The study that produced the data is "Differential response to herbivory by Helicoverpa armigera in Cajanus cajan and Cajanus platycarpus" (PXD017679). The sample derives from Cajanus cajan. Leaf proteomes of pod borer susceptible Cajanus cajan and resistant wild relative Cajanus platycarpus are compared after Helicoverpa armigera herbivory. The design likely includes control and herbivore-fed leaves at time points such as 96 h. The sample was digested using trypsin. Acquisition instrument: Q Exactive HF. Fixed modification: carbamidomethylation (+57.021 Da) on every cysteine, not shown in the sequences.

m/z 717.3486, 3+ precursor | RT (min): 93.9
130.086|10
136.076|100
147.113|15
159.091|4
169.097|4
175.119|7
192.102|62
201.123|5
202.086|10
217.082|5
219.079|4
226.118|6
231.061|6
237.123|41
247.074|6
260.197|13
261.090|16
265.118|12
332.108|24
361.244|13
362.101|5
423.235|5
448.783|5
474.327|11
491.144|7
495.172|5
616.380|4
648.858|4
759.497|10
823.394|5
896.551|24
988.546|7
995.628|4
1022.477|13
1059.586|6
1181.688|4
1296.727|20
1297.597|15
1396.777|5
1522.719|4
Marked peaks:
- y1+ +K, 147.11
- y2+ +L, 260.20
- y3+ +T, 361.24
- y4+ +L, 474.33
- y7+ +TAI, 759.50
- y8+ +H, 896.55
- y8++, 448.78
- y9+ +V, 995.63
- y11+ +DA, 1181.69
- y12++ +D, 648.86
- b2+ +YT, 265.12
- b4+ +DD, 495.17
- y1-NH3+, 130.09
- a2+, 237.12
- int. TD, 217.08
- int. DM-CO, 219.08
- int. DD, 231.06
- int. DM, 247.07
- int. ME, 261.09
- int. TDD, 332.11
- int. DDM, 362.10
- int. HTAI, 423.24
- int. DDME, 491.14
- Imm-Y, 136.08
Best hit: YTDDMEVDDAVHTAILTLK (confidence 0.99)
Source protein: Proteasome subunit alpha type (KK1_036760, A0A151RH74)
Protein positions: 178-196
Organism: Cajanus cajan
Neutral mass: 2149.024 Da